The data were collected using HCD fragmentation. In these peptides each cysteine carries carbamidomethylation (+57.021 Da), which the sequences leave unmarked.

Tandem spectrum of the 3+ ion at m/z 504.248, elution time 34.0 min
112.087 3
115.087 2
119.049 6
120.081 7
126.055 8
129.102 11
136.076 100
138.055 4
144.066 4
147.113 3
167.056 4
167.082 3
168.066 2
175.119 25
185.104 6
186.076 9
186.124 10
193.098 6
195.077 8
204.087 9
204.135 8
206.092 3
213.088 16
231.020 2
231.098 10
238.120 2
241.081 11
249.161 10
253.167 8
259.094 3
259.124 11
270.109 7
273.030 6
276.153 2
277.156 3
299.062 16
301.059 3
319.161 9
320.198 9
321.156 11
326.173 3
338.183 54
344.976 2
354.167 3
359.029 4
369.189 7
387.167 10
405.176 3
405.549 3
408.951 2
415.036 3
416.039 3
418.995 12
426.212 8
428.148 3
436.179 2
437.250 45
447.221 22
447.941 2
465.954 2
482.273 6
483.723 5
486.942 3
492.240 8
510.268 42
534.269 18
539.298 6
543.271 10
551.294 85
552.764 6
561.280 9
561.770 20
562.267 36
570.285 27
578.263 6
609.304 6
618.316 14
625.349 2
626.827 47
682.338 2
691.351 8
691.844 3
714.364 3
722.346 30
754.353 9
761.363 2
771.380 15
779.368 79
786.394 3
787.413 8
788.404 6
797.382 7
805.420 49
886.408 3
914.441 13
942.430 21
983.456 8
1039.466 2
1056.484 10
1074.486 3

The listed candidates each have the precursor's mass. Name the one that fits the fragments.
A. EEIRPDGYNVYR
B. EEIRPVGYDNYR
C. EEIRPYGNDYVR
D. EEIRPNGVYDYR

Best fit: A

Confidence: confident, 99%
Ion assignments:
136.076  Y immonium
551.294  y4
779.368  b7-H2O
338.183  y2
626.827  y10++
437.250  y3
510.268  b4-H2O
722.346  b6-H2O
570.285  y9++
175.119  y1
942.430  b8-H2O
561.770  y9-NH3++
534.269  y4-NH3
213.088  internal-PD
771.380  y6
618.316  y10-NH3++
321.156  y2-NH3
241.081  b2-H2O
1056.484  b9-H2O
231.098  a2
754.353  y6-NH3
561.280  y9-H2O++
983.456  y8
492.240  y8++
691.351  y11++
426.212  internal-RPDG
369.189  internal-RPD
797.382  b7
270.109  internal-PDG
482.273  internal-IRPD
483.723  y8-NH3++
259.094  b2
714.364  y5
354.167  b3-H2O
1074.486  b9
112.087  R-NH3 immonium
886.408  y7
682.338  y11-H2O++
276.153  y4++